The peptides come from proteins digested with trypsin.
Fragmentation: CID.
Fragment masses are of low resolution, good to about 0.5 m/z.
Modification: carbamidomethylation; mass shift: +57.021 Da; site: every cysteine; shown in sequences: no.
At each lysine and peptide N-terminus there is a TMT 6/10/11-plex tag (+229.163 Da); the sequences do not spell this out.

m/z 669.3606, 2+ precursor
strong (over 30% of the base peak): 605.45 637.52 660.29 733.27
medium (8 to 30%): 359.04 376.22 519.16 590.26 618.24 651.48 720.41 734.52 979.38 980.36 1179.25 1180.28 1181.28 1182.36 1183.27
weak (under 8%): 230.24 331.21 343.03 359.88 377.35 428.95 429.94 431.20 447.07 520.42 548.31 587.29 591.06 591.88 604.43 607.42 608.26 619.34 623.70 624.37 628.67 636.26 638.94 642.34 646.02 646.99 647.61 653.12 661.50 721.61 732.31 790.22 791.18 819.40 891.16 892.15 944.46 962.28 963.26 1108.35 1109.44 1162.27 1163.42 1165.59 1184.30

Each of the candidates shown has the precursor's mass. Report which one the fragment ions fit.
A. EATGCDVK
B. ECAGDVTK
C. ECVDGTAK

Answer C: ECVDGTAK. Series b and y, matched ions: 6 for A, 8 for B and 14 for C.

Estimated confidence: almost certain, 99%
Peaks accounted for:
331.21 a1
359.04 b1
359.88 b1 M+1
376.22 y1
377.35 y1 M+1
447.07 y2
519.16 b2
548.31 y3
587.29 y4-H2O
590.26 a3
605.45 y4
618.24 b3
660.29 precursor-H2O++
720.41 y5
733.27 b4
790.22 b5
791.18 b5 M+1
819.40 y6
944.46 b7-H2O
979.38 y7
980.36 y7 M+1